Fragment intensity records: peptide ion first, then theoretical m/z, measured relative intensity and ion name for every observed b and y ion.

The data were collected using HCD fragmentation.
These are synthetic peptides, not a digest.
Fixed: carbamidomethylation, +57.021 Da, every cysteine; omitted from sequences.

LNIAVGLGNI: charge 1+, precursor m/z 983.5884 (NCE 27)
```text
511.324;100.00 (b5)
572.340;97.46 (y6)
341.218;83.79 (b3)
568.345;81.88 (b6)
412.255;72.95 (b4)
681.429;61.77 (b7)
228.134;52.54 (b2)
473.272;43.68 (y5)
738.451;41.09 (b8)
643.377;23.35 (y7)
```

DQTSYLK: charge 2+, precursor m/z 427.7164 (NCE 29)
```text
611.340;100.00 (y5)
260.197;49.63 (y2)
147.113;43.70 (y1)
244.093;40.50 (b2)
510.292;36.43 (y4)
423.260;21.80 (y3)
345.140;3.27 (b3)
739.398;0.83 (y6)
```

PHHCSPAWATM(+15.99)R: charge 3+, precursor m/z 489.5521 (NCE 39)
```text
235.119;100.00 (b2)
494.239;93.85 (y4)
372.178;56.54 (b3)
680.318;56.01 (y5)
423.202;51.27 (y3)
619.241;47.73 (b5)
175.119;40.14 (y1)
310.124;35.47 (b5(2+))
787.330;34.62 (b7)
358.650;28.71 (b6(2+))
751.356;18.20 (y6)
266.608;13.61 (b4(2+))
532.208;13.11 (b4)
322.154;11.17 (y2)
394.169;8.65 (b7(2+))
212.105;5.47 (y3(2+))
848.408;5.17 (y7)
186.593;4.76 (b3(2+))
716.293;3.71 (b6)
424.708;2.78 (y7(2+))
```

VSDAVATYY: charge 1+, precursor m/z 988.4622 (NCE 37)
```text
373.172;100.00 (b4)
302.135;94.19 (b3)
345.145;27.29 (y2)
187.108;17.74 (b2)
182.081;7.04 (y1)
472.240;6.82 (b5)
543.277;2.50 (b6)
```

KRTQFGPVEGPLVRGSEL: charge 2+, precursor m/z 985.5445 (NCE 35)
```text
927.526;100.00 (y9)
1043.563;61.62 (b9)
919.997;45.58 (b17(2+))
783.449;41.09 (b14(2+))
1309.711;34.72 (y13)
285.203;24.26 (b2)
1252.690;21.51 (y12)
1310.722;19.19 (b12)
561.299;17.58 (y5)
599.322;17.38 (b11(2+))
1100.585;17.15 (b10)
921.497;16.17 (y17(2+))
661.378;15.48 (b5)
1056.568;15.26 (y10)
870.504;14.62 (y8)
655.864;14.06 (b12(2+))
718.399;14.05 (b6)
914.521;13.55 (b8)
550.796;12.85 (b10(2+))
514.310;11.76 (b4)
1456.779;10.70 (y14)
386.251;10.18 (b3)
660.367;8.00 (y6)
705.399;7.99 (b13(2+))
815.452;5.65 (b7)
855.476;5.58 (b16(2+))
522.285;3.85 (b9(2+))
1155.637;3.54 (y11)
1197.637;3.54 (b11)
811.960;2.73 (b15(2+))
1409.790;2.66 (b13)
132.102;2.17 (y1)
261.145;2.16 (y2)
```

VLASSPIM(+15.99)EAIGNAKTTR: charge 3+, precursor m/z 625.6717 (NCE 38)
```text
747.411;100.00 (y7)
213.160;70.95 (b2)
860.495;60.11 (y8)
931.532;52.29 (y9)
1060.575;44.87 (y10)
709.377;20.07 (y13(2+))
377.214;17.04 (y3)
1207.610;17.04 (y11)
604.309;13.53 (y11(2+))
690.389;13.09 (y6)
576.346;13.06 (y5)
175.119;10.57 (y1)
505.309;10.38 (y4)
276.167;9.72 (y2)
284.197;9.32 (b3)
466.270;6.20 (y9(2+))
752.893;6.15 (y14(2+))
660.851;5.15 (y12(2+))
430.751;4.45 (y8(2+))
1320.694;4.43 (y12)
530.791;4.37 (y10(2+))
374.209;2.49 (y7(2+))
800.424;1.84 (b16(2+))
796.409;1.58 (y15(2+))
```

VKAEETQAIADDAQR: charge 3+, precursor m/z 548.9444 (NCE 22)
```text
675.306;100.00 (y6)
857.436;57.52 (b8)
604.269;44.07 (y5)
429.222;31.67 (b8(2+))
788.390;19.91 (y7)
485.764;15.94 (b9(2+))
859.427;14.16 (y8)
394.698;12.52 (y7(2+))
786.399;11.80 (b7)
489.242;11.39 (y4)
393.703;10.02 (b7(2+))
970.520;9.02 (b9)
338.156;8.73 (y6(2+))
521.282;7.34 (b10(2+))
374.215;5.47 (y3)
430.217;3.97 (y8(2+))
658.341;2.92 (b6)
228.171;2.67 (b2)
557.293;2.53 (b5)
578.796;2.09 (b11(2+))
303.178;2.08 (y2)
175.119;1.83 (y1)
428.250;1.59 (b4)
494.246;1.27 (y9(2+))
636.309;1.12 (b12(2+))
709.331;1.08 (y13(2+))
302.638;0.91 (y5(2+))
299.208;0.78 (b3)
1041.557;0.76 (b10)
544.770;0.74 (y10(2+))
671.828;0.57 (b13(2+))
735.857;0.31 (b14(2+))
773.379;0.29 (y14(2+))
245.124;0.28 (y4(2+))
329.674;0.22 (b6(2+))
```

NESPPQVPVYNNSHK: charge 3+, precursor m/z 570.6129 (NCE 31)
```text
958.474;100.00 (y8)
690.357;75.78 (y12(2+))
244.093;40.23 (b2)
479.741;37.62 (y8(2+))
762.353;32.98 (y6)
653.289;16.33 (b6)
641.831;15.71 (y11(2+))
1282.654;13.92 (y11)
599.290;10.70 (y5)
331.125;10.57 (b3)
861.421;10.47 (y7)
1057.542;9.99 (y9)
752.357;7.21 (b7)
733.873;5.76 (y13(2+))
284.172;4.73 (y2)
428.178;4.40 (b4)
485.247;4.03 (y4)
525.230;3.88 (b5)
371.204;3.30 (y3)
381.680;2.72 (y6(2+))
529.275;2.41 (y9(2+))
1185.601;2.08 (y10)
147.113;2.06 (y1)
431.214;1.09 (y7(2+))
593.304;0.56 (y10(2+))
```

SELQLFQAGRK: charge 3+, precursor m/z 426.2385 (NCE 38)
```text
706.399;100.00 (y6)
217.082;98.54 (b2)
559.331;89.01 (y5)
819.484;81.98 (y7)
147.113;60.30 (y1)
360.235;31.52 (y3)
330.166;22.08 (b3)
303.214;12.36 (y2)
216.140;12.10 (y4(2+))
458.225;10.94 (b4)
353.703;10.74 (y6(2+))
280.169;7.27 (y5(2+))
```

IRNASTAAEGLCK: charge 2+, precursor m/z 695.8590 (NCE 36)
```text
307.143;100.00 (y2)
971.490;98.00 (b10)
1084.575;38.67 (b11)
914.469;38.50 (b9)
477.249;28.69 (y4)
147.113;27.56 (y1)
785.426;26.73 (b8)
714.389;16.67 (b7)
1244.605;10.85 (b12)
420.228;10.56 (y3)
270.192;4.93 (b2)
677.329;4.33 (y6)
606.292;4.29 (y5)
542.305;4.06 (b5)
643.352;4.01 (b6)
936.445;3.42 (y9)
393.217;3.39 (b8(2+))
486.249;2.50 (b10(2+))
```

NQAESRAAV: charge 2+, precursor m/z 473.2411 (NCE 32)
```text
703.373;100.00 (y7)
632.336;46.34 (y6)
503.294;30.62 (y5)
243.109;24.77 (b2)
118.086;9.45 (y1)
314.146;7.03 (b3)
416.262;3.18 (y4)
189.123;2.87 (y2)
828.396;2.80 (b8)
757.359;2.22 (b7)
```

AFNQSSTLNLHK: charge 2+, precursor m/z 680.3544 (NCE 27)
```text
899.495;100.00 (y8)
812.462;59.47 (y7)
571.302;56.40 (y10(2+))
219.113;37.06 (b2)
1141.596;25.90 (y10)
1027.553;16.13 (y9)
284.172;14.64 (y2)
461.214;13.71 (b4)
147.113;12.35 (y1)
333.156;11.74 (b3)
511.299;10.14 (y4)
644.836;9.44 (y11(2+))
```